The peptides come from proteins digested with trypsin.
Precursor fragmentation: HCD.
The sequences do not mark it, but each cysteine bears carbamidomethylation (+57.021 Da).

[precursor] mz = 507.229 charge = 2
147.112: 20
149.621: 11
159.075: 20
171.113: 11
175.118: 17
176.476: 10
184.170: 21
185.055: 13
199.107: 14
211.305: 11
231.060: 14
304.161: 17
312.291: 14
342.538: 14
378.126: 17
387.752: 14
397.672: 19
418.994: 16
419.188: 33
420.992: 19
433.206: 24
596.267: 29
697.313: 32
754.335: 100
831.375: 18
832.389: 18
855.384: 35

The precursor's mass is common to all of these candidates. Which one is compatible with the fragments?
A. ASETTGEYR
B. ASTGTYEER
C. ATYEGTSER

B - ASTGTYEER. Matched b and y ion counts: 3 for A, 8 for B and 2 for C.

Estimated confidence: 99%
Ion assignments: [(159.075, "b2"), (175.118, "y1"), (304.161, "y2"), (419.188, "y7-18^2"), (433.206, "y3"), (596.267, "y4"), (697.313, "y5"), (754.335, "y6"), (855.384, "y7")]